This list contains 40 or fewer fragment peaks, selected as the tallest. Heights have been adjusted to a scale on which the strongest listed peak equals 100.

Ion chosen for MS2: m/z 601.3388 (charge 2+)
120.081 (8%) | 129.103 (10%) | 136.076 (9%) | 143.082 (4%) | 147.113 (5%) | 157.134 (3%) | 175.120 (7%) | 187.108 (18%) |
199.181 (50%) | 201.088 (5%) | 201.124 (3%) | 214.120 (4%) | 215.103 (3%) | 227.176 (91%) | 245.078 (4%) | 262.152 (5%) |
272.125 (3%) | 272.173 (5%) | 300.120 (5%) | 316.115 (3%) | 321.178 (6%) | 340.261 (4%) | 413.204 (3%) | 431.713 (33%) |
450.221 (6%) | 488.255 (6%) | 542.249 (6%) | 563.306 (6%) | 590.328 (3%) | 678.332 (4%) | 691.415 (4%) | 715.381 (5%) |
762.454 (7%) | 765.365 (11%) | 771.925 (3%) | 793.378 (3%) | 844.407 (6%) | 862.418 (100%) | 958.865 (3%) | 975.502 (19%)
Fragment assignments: y1 +K at 147.113 | y3 +SS at 321.178 | y4 +E at 450.221 | y5 +I at 563.306 | y6 +D at 678.332 | y7 +S at 765.365 | y8 +P at 862.418 | y8 2+ at 431.713 | y9 +I at 975.502 | y9 2+ at 488.255 | b2 +IL at 227.176 | b3 +I at 340.261 | y1-H2O at 129.103 | y8-H2O at 844.407 | a2 at 199.181 | internal-PSD at 300.120 | internal-IPSD at 413.204 | internal-PSDIE at 542.249
First choice: ILIPSDIESSK
P(correct): 99%
PTMs: none
Calculated monoisotopic mass: 1200.6602 Da
Precursor error: +2.4 ppm
Explained intensity: 77%
Bonds covered: 8 of 10
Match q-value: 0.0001
Source protein: NK-tumor recognition protein (NKTR, P30414)
Residues the ladder does not order: none

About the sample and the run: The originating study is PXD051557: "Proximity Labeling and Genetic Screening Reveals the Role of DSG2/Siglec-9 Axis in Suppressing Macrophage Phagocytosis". Source organism: Homo sapiens. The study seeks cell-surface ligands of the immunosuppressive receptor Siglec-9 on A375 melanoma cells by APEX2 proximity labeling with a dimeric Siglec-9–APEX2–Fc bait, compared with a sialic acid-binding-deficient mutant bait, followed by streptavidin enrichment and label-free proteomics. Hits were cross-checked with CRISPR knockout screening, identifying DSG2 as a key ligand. Recorded for this sample: strain: A375 melanoma cell line; material: cells; extract: streptavidin enrichment of biotinylated proteins. The digestion used trypsin. MS instrument: Q Exactive | fragmentation: HCD.